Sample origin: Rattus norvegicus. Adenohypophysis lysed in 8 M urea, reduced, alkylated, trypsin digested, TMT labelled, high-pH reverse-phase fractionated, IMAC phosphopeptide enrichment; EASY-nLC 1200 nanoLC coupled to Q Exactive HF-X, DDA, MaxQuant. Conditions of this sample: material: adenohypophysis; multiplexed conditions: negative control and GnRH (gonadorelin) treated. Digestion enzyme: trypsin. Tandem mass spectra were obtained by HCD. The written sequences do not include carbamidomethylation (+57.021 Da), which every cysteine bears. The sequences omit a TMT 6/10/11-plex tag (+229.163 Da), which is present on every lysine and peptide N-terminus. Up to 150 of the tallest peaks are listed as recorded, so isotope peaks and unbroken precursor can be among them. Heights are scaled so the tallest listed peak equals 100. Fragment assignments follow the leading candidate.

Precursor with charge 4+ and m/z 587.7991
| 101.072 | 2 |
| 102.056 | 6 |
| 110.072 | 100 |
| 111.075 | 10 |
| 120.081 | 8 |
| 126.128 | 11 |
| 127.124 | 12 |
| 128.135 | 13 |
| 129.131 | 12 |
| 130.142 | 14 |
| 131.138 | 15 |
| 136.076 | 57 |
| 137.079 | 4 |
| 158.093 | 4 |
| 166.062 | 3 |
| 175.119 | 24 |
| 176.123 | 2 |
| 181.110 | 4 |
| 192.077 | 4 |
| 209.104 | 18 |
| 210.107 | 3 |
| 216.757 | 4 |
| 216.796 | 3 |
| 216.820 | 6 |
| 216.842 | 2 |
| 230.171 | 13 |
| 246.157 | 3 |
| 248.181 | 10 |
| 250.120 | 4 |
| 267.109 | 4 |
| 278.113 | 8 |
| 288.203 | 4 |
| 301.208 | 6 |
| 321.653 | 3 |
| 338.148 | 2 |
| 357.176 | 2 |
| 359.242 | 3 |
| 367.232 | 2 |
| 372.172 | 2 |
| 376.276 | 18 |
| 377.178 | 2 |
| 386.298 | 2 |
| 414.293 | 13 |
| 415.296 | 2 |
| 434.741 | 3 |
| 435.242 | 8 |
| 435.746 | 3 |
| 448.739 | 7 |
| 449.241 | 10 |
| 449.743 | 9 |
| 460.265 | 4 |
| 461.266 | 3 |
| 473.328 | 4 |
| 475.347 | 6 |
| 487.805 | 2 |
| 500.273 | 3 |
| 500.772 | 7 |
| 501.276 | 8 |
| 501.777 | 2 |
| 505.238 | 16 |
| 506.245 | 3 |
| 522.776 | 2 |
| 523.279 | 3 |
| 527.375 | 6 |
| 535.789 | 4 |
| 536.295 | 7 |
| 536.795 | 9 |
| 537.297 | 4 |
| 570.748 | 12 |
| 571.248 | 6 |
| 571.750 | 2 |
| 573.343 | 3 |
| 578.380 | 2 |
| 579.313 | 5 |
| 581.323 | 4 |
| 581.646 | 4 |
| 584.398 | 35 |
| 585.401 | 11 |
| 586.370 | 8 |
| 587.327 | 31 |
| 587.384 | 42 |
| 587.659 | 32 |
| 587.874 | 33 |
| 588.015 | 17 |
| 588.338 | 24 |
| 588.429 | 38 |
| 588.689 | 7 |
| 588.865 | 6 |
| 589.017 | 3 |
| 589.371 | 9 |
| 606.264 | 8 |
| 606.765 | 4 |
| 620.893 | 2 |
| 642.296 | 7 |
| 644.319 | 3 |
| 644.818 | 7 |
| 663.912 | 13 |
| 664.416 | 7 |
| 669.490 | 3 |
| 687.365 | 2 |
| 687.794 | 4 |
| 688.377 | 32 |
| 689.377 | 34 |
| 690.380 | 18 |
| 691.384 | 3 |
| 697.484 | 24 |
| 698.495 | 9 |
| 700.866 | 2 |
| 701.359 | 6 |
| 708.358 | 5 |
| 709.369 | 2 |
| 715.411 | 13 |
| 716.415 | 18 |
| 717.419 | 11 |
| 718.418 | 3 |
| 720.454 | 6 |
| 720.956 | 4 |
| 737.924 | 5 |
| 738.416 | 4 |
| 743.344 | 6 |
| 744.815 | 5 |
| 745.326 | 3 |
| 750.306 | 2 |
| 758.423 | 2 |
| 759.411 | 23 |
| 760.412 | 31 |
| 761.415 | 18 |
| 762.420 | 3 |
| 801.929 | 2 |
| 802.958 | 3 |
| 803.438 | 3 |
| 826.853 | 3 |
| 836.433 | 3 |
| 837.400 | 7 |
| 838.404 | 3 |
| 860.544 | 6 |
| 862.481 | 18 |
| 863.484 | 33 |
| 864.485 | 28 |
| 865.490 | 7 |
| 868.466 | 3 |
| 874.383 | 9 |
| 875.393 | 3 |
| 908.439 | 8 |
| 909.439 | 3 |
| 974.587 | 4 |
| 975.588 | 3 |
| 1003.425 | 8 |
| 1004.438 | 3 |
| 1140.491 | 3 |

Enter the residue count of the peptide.
Peptide length = 19 residues.

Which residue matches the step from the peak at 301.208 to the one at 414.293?
For a gap of 113.085, the match is leucine or isoleucine (L/I), with residue mass 113.084.

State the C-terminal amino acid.
Arginine (R)

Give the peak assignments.
y1	175.119
y3	377.178
y5	505.238
y6	642.296
y6++	321.653
y7	743.344
y7++	372.172
y8	874.383
y9	1003.425
y10	1140.491
y10++	570.748
y11++	606.264
y12++	687.794
y13++	744.815
b1	301.208
b2	414.293
b3	527.375
b4	584.398
b5	697.484
b6	860.544
b7	974.587
y1-NH3	158.093
a2	386.298
a5	669.490
AH-CO internal	181.110
AH internal	209.104
YN-CO internal	250.120
HE internal	267.109
YN internal	278.113
AHE internal	338.148
E immonium	102.056
H immonium	110.072
Y immonium	136.076
cleaved tag	230.171
reporter ion	126.128
reporter ion	127.124
reporter ion	128.135
reporter ion	129.131
reporter ion	130.142
reporter ion	131.138
H immonium isotope	111.075
Y immonium isotope	137.079
y1 isotope	176.123
AH internal isotope	210.107
b2 isotope	415.296
y5 isotope	506.245
y10++ isotope	571.248
y10++ 2nd isotope	571.750
b4 isotope	585.401
y11++ isotope	606.765
y8 isotope	875.393
b7 isotope	975.588

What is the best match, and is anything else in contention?
AIIGLYNYAHEMTHGASDR (0.99)
Further peaks fit a co-eluting peptide: TELDAHFENLLAR/3 at m/z 586.65, with y2 246.157, y3 359.242, b3 573.343, y5 586.370, y6 715.411, b5 759.411, y7 862.481